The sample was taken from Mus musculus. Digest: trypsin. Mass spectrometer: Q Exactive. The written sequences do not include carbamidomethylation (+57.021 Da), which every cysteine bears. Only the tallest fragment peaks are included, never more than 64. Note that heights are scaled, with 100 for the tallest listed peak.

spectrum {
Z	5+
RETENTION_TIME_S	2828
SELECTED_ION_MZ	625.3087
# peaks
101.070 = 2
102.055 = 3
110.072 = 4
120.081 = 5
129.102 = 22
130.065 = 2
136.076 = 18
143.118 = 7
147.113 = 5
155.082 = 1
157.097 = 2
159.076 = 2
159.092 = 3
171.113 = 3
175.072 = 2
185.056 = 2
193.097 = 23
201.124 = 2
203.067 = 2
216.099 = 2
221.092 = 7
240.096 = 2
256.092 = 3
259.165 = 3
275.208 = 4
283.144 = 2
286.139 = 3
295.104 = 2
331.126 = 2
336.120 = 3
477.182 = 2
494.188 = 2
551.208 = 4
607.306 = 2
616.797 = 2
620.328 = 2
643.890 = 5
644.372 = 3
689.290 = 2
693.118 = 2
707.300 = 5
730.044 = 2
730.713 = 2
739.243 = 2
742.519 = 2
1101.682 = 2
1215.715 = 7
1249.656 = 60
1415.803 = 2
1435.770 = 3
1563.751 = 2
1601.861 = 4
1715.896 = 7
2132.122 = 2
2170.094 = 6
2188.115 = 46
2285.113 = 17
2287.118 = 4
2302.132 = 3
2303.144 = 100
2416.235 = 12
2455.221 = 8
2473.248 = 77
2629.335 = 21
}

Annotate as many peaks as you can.
147.11 [y(1) +K], 275.21 [y(2) +K], 742.52 [y(6)], 1101.68 [y(9) +ACK], 1215.72 [y(10) +N], 643.89 [y(11)²⁺ +A], 1415.80 [y(12) +E], 2188.12 [y(19)], 730.04 [y(19)³⁺], 2303.14 [y(20) +D], 2416.24 [y(21) +L], 2473.25 [y(22) +G], 2629.34 [y(24) +GV], 221.09 [b(2) +GY], 336.12 [b(3) +D], 494.19 [b(5) +SA], 551.21 [b(6) +G], 707.30 [b(8) +VG], 129.10 [y(1)-H2O], 2170.09 [y(19)-H2O], 2455.22 [y(22)-H2O], 689.29 [b(8)-H2O], 193.10 [a(2)], 143.12 [int. GL-CO], 157.10 [int. GV], 159.08 [int. SA], 171.11 [int. GL], 175.07 [int. DS-CO], 185.06 [int. DS-H2O], 203.07 [int. DS], 216.10 [int. SAG], 286.14 [int. GLD], 331.13 [int. DSAG], 101.07 [imm(Q)], 102.06 [imm(E)], 136.08 [imm(Y)], 159.09 [imm(W)]

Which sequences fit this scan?
GYDSAGVGLDGGNDKDWEANACKIQLIKK - 0.99